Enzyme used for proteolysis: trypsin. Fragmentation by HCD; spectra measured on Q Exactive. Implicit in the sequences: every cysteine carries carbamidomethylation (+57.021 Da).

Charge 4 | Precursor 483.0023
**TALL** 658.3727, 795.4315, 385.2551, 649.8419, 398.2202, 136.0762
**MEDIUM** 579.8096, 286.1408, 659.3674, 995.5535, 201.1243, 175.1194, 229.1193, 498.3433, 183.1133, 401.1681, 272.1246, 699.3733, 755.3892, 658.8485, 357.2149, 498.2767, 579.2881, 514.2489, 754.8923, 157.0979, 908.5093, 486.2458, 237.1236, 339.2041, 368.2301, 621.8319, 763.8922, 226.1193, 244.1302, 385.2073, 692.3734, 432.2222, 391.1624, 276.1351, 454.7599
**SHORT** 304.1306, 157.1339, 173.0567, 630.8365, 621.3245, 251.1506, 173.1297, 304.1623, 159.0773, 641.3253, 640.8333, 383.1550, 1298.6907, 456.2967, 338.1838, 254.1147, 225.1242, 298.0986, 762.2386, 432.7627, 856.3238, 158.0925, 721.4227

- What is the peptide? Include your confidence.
  LDGVEVGTYSLHCLPLR
Reliability: very high

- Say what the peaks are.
  658.37 [y5], 795.43 [y6], 385.26 [y3], 649.84 [y11-H2O++], 398.22 [y6++], 136.08 [immonium Y], 579.81 [y9++], 286.14 [b3], 995.55 [y8], 201.12 [a2], 175.12 [y1], 229.12 [b2], 498.34 [y4], 401.17 [DGVE internal], 272.12 [DGV internal], 699.37 [y12-H2O++], 658.85 [y11++], 357.21 [a4], 498.28 [y8++], 514.25 [b5], 157.10 [GV internal], 908.51 [y7], 368.23 [y3-NH3], 763.89 [y13-H2O++], 385.21 [b4], 454.76 [y7++], 173.06 [DG internal], 621.32 [y10-H2O++], 251.15 [LH internal], 159.08 [GT internal], 1298.69 [y11-H2O], 338.18 [SLH internal], 298.10 [HC internal], 158.09 [y1-NH3]

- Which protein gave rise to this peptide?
  Cyclase-like protein 1 (CYCLASE1, Q93V74, Arabidopsis thaliana), residues 224 to 240.

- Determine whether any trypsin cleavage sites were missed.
  It has none.